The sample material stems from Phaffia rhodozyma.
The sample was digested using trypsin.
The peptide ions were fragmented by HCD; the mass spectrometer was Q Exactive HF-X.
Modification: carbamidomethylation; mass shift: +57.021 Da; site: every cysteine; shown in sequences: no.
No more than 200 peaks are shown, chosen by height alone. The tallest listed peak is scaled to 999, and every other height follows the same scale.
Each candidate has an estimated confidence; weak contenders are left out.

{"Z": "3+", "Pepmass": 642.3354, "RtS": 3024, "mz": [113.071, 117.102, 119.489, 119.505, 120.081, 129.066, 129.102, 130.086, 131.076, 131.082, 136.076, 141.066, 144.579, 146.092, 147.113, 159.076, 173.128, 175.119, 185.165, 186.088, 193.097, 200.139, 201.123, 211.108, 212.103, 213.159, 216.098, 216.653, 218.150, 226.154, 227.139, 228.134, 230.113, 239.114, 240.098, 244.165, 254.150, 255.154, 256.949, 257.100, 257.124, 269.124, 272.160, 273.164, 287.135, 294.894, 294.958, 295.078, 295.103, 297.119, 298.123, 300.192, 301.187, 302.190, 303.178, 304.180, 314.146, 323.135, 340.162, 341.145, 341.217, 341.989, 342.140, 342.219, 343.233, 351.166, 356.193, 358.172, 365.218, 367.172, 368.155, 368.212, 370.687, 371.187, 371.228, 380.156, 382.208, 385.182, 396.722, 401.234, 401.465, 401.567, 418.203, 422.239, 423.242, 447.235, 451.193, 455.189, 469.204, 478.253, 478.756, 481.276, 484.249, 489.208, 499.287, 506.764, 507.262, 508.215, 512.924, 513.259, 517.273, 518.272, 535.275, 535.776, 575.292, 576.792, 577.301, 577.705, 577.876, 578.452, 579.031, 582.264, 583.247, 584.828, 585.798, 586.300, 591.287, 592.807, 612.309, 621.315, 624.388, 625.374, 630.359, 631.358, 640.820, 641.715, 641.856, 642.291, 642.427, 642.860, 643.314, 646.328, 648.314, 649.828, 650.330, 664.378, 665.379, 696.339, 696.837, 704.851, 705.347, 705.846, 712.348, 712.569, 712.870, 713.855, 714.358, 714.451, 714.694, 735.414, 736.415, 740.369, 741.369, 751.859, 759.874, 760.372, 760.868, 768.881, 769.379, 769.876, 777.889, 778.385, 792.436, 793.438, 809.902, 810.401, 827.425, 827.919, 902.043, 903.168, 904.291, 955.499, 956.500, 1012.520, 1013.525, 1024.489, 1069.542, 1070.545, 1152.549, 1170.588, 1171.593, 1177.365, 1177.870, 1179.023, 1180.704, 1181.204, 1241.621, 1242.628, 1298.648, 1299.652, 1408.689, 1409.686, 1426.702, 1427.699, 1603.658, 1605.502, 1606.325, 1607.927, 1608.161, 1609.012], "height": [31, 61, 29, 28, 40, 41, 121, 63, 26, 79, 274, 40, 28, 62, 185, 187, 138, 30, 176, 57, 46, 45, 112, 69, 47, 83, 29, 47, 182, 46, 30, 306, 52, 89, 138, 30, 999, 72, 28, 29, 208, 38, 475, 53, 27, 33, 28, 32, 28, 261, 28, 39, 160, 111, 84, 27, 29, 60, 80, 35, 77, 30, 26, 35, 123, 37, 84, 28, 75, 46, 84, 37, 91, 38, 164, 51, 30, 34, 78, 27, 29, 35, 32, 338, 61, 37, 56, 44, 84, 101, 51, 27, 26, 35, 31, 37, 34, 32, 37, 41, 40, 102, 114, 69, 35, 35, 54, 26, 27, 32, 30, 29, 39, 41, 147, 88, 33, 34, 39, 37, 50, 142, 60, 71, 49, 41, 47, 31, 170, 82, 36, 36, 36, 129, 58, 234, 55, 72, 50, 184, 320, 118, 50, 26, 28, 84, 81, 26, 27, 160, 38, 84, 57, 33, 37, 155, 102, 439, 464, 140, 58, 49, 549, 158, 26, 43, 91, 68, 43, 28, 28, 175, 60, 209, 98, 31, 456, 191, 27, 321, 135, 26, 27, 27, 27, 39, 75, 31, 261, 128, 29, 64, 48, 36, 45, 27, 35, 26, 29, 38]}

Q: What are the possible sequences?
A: ASIVQQGATGGYGAK[GG]GFAK
Estimated probability: 99%

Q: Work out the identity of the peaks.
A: y1 = 147.113, y2 = 218.150, y3 = 365.218, y4 = 422.239, y5 = 664.378, y6 = 735.414, y6++ = 368.212, y7 = 792.436, y7++ = 396.722, y8 = 955.499, y8++ = 478.253, y9 = 1012.520, y9++ = 506.764, y10 = 1069.542, y10++ = 535.275, y11 = 1170.588, y11++ = 585.798, y12 = 1241.621, y12++ = 621.315, y13 = 1298.648, y13++ = 649.828, y14 = 1426.702, y14++ = 713.855, y15++ = 777.889, y16++ = 827.425, b2 = 159.076, b3 = 272.160, b4 = 371.228, b5 = 499.287, y1-H2O = 129.102, y1-NH3 = 130.086, y2-H2O = 200.139, y2-NH3 = 201.123, y11-H2O++ = 576.792, y12-H2O++ = 612.309, y14-H2O = 1408.689, y14-NH3 = 1409.686, y14-H2O++ = 704.851, y14-NH3++ = 705.347, y15-H2O++ = 768.881, y15-NH3++ = 769.379, b2-H2O = 141.066, b3-H2O = 254.150, b5-H2O = 481.276, a2 = 131.082, a3 = 244.165, a4 = 343.233, int GA = 129.066, int IV-CO = 185.165, int QG = 186.088, int GAT-H2O = 212.103, int IV = 213.159, int TGG = 216.098, int VQ = 228.134, int GAT = 230.113, int QQ = 257.124, int GATG = 287.135, int SIV = 300.192, int QQG = 314.146, int IVQ = 341.217, int VQQ = 356.193, int QGAT = 358.172, int QQGA = 385.182, int K[GG]GF = 447.235, int AK[GG]GF = 518.272, imm(F) = 120.081, imm(Y) = 136.076, b3-H2O 13C = 255.154, b3 13C = 273.164, int IVQ 13C = 342.219, y4 13C = 423.242, y8++ 13C = 478.756, y9++ 13C = 507.262, y10++ 13C = 535.776, y11++ 13C = 586.300, y13++ 13C = 650.330, y5 13C = 665.379, y14-NH3++ 13C = 705.846, y14++ 13C = 714.358, y6 13C = 736.415, y15-NH3++ 13C = 769.876, y15++ 13C = 778.385, y7 13C = 793.438, y16++ 13C = 827.919, y8 13C = 956.500, y9 13C = 1013.525, y10 13C = 1070.545, y11 13C = 1171.593, y12 13C = 1242.628, y13 13C = 1299.652, y14 13C = 1427.699

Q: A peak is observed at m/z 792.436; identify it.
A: Peak m/z 792.436 -> y7: the last 7 residues (GAKGFAK), charge 1+.

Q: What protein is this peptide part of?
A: Uncharacterized protein (A0A0F7SML0), residues 325 to 343.

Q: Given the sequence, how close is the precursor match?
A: The computed m/z is 642.3340; the error is therefore +2.1 ppm.

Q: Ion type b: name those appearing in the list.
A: b2, b3, b4 and b5.